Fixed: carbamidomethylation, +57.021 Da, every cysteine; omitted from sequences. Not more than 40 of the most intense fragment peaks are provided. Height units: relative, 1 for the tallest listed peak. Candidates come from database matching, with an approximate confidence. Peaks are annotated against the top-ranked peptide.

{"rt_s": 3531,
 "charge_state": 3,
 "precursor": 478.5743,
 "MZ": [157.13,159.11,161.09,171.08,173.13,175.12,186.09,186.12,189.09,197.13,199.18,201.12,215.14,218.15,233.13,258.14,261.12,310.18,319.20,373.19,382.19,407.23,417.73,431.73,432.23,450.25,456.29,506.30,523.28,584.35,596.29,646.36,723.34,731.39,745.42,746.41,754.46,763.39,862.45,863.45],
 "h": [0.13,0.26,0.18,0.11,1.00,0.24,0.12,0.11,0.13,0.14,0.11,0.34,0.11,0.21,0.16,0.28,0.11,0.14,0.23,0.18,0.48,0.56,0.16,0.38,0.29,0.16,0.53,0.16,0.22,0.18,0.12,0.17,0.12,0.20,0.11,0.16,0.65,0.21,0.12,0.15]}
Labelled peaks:
- 310.18: y2 +YK
- 407.23: y3 +P
- 506.30: y4 +V
Proposed sequence: AATSTDMLHVPYK [0.90]
Elemental formula: C63H100N16O20S
Calculated mass: 1432.7021 Da
Backbone bonds with an ion: 3 of 12
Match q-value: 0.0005
Protein: Extra-cytoplasmic solute receptor protein (bug, Q1LCJ4)
Organism: Cupriavidus metallidurans
Measured neutral mass: 1432.701 Da
Residues whose order the peaks leave open: A1-H9, Y12-K13
Further peaks fit a co-eluting peptide: SLGLQPIAR/2 at m/z 477.79, with y1 175.12, b2 201.12, b3 258.14, y4 456.29, y5 584.35, y7 754.46

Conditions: The sample comes from Cupriavidus metallidurans CH34. For digestion, trypsin was used. Data were collected with HCD fragmentation on Orbitrap Exploris 480.